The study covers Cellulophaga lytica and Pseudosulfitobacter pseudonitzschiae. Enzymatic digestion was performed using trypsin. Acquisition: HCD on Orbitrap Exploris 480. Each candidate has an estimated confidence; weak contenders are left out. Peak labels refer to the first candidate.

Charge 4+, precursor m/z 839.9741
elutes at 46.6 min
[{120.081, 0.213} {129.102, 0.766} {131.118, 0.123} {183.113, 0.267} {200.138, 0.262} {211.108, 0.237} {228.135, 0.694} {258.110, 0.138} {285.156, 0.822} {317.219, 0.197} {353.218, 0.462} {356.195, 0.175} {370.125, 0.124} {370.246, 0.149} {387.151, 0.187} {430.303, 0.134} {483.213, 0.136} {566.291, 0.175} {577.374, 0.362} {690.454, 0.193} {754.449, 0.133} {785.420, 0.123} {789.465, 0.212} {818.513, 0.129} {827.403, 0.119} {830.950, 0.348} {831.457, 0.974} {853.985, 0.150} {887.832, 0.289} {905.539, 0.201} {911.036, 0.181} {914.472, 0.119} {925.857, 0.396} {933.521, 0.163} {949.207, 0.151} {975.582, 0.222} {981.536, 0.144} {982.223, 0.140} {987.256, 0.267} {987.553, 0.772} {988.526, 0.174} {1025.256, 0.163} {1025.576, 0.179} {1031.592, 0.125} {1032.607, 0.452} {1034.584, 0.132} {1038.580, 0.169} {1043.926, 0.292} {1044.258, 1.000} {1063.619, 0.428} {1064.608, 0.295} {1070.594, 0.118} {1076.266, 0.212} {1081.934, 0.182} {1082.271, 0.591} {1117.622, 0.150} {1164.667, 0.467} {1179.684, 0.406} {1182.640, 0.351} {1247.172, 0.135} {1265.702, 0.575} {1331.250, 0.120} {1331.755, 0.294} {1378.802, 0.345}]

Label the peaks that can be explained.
{"y3 +GLK": 317.219, "y4 +L": 430.303, "y5 +F": 577.374, "y6 +I": 690.454, "y7 +Q": 818.513, "y8 +S": 905.539, "y10 +GT": 1063.619, "y11 +T": 1164.667, "y12 +T": 1265.702, "y13 +L": 1378.802, "y15^2+ +AK": 789.465, "y16^2+ +E": 853.985, "y19^2+ +ELL": 1031.592, "y21^2+ +GD": 1117.622, "y25^2+": 1331.250, "y25^3+": 887.832, "y27^3+ +AI": 949.207, "y30^3+ +GIN": 1043.926, "y31^3+ +N": 1081.934, "b2 +LN": 228.135, "b3 +G": 285.156, "y1-H2O": 129.102, "b2-NH3": 211.108, "b6-NH3": 566.291, "b19-NH3^2+": 981.536, "a2": 200.138, "internal GINA": 356.195, "immonium F": 120.081, "y30^3+ isotope": 1044.258, "y31^3+ isotope": 1082.271, "y25^2+ isotope": 1331.755}

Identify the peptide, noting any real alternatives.
LNGINAIGIKEGDELLEAKLTTGTSQIFLGLK
Reliability: firm

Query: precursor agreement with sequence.
Compared with the calculated m/z (839.9723), the error amounts to +2.1 ppm.

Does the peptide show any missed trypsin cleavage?
Total missed: 2 (after K10 and K19).

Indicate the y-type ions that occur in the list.
y3, y4, y5, y6, y7, y8, y10, y11, y12, y13, y15, y16, y19, y21, y25, y27, y30 and y31.

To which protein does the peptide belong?
DNA gyrase subunit A (gyrA, F0RHG5, Cellulophaga lytica), residues 636 to 667.